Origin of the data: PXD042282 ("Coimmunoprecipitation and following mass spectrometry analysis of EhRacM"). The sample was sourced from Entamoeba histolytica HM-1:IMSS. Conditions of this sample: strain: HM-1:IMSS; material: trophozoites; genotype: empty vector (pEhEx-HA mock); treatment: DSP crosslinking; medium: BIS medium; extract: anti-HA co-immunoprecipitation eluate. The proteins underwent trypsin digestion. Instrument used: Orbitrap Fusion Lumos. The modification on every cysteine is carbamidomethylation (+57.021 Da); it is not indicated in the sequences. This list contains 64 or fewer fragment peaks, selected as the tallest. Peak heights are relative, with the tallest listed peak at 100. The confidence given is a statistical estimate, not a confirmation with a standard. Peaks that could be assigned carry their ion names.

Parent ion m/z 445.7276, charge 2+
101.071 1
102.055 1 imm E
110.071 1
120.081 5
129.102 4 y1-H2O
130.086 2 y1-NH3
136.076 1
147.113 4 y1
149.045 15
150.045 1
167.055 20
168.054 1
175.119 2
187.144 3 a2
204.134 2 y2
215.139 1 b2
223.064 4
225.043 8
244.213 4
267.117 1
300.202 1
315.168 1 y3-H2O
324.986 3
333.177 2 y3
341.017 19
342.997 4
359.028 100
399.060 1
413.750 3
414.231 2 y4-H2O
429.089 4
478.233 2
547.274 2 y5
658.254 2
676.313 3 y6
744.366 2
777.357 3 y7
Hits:
1. LTEDVEGK - good
Mods: none; Formula: C37H63N9O16; Precursor mass error: +1.5 ppm; Bonds covered: 6 of 7; Precursor neutral mass: 889.441 Da; Order not shown by the fragments: D4-V5